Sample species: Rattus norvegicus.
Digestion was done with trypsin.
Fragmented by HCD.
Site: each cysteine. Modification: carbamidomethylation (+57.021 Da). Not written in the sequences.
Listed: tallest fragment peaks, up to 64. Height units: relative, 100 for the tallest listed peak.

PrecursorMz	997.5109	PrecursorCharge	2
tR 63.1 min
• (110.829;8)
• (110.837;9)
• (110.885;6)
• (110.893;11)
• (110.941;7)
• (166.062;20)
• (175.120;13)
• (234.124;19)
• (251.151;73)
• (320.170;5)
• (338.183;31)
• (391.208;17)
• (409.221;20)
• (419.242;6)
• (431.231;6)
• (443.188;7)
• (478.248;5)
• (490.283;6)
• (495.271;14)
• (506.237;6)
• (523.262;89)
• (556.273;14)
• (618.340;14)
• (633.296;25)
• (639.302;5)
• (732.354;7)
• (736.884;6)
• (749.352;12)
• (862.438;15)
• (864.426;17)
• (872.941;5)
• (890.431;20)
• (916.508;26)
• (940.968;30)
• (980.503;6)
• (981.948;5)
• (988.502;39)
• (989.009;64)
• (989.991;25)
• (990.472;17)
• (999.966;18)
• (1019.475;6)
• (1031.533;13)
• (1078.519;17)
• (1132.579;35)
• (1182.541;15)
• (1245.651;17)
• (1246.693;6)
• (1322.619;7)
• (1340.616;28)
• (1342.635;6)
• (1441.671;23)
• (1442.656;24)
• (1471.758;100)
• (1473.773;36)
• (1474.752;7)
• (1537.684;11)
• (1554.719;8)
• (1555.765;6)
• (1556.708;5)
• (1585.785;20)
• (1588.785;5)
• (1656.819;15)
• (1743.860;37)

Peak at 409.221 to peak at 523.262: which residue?
Gap of 114.041 observed, consistent with residue mass 114.043 for asparagine (N).

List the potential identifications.
IHSANPELTDGQIQAMLR
Estimated confidence: very high, 99%

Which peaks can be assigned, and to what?
1471.758 y13 | 523.262 b5 | 251.151 b2 | 989.009 precursor-NH3(2+) | 988.502 precursor-H2O(2+) | 1743.860 y16 | 1132.579 y10 | 338.183 b3 | 940.968 y17(2+) | 916.508 y8 | 409.221 b4 | 1585.785 y14 | 391.208 b4-H2O | 1245.651 y11 | 1078.519 b10 | 862.438 b8 | 1656.819 y15 | 495.271 a5 | 618.340 y5 | 175.120 y1 | 1031.533 y9 | 749.352 b7 | 490.283 y4 | 419.242 y3 | 506.237 b5-NH3 | 320.170 b3-H2O